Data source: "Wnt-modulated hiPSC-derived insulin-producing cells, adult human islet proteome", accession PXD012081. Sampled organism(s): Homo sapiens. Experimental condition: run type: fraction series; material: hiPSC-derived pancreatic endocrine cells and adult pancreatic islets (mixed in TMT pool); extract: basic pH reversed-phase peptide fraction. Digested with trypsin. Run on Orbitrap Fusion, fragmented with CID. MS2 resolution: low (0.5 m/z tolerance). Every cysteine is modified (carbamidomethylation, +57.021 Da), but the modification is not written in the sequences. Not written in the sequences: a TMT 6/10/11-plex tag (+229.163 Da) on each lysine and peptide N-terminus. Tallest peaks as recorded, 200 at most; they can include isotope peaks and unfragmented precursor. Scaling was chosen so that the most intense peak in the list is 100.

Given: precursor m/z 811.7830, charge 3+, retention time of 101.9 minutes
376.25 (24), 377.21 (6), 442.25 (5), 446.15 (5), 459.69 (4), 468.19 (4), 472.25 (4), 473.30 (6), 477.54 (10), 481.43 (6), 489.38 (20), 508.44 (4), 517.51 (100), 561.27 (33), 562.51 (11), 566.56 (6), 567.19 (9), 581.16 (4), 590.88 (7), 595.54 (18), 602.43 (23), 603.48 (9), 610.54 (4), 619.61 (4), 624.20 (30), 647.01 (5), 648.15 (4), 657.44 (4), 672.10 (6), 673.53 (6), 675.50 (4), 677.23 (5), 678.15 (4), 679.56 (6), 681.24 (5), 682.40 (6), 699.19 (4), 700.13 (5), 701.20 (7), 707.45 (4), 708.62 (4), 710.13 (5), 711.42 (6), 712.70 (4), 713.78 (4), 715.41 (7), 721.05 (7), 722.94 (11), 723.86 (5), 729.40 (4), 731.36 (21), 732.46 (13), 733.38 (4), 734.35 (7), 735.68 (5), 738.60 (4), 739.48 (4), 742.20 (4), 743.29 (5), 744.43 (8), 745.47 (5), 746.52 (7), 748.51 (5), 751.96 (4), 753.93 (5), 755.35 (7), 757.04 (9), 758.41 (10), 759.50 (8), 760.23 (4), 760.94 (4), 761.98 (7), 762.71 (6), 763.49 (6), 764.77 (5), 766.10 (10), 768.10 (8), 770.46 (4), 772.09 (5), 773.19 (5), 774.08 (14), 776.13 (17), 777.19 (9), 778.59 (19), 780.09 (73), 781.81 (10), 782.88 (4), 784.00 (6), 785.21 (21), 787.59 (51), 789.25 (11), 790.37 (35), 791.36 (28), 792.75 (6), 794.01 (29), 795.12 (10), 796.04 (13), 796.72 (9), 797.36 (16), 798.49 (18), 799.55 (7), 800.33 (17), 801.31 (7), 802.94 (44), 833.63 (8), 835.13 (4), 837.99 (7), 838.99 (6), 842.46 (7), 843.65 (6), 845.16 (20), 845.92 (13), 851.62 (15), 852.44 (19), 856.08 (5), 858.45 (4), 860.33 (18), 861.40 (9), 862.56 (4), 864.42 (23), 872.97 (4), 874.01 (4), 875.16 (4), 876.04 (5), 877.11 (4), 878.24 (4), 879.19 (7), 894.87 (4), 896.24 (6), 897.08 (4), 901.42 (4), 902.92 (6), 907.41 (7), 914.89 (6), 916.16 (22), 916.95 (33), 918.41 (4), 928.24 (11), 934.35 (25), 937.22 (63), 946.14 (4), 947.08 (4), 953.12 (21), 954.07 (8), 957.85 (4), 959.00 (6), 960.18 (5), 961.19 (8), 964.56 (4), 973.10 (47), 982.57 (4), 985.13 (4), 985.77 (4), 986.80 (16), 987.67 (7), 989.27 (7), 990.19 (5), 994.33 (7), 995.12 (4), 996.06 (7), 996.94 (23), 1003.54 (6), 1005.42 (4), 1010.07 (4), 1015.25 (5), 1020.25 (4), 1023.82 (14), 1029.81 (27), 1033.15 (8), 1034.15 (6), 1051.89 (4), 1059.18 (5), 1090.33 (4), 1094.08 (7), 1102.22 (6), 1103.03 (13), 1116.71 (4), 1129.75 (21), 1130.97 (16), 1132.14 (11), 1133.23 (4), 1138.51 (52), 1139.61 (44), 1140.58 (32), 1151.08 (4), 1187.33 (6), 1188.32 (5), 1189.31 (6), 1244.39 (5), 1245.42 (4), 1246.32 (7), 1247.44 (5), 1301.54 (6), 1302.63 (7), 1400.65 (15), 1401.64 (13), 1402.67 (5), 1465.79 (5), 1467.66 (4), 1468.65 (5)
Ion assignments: 376.25 (y1), 489.38 (y2), 602.43 (y3), 731.36 (y4), 860.33 (y5), 1400.65 (y11), 758.41 (y12++), 937.22 (y13++), 446.15 (b2), 561.27 (b3), 918.41 (b4), 517.51 (b5++), 595.54 (b7++), 624.20 (b8++), 722.94 (b10++), 787.59 (b11++), 916.95 (b13++), 973.10 (b14++), 1029.81 (b15++), 778.59 (b11-H2O++), 377.21 (y1 iso1), 603.48 (y3 iso1), 732.46 (y4 iso1), 861.40 (y5 iso1), 1401.64 (y11 iso1)
Matches:
1. SEDKDVGGPTEEELLK: 99%
Mods: only the fixed ones | Formula: C97[13C]12H180N21[15N]3O37 | Precursor error: +0.7 ppm | Matched intensity: 29% | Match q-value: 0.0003 | From protein: BTB/POZ domain-containing protein KCTD3 (KCTD3, Q9Y597) | Location: 579-594 | Organism: Homo sapiens | Neutral mass: 2432.327 Da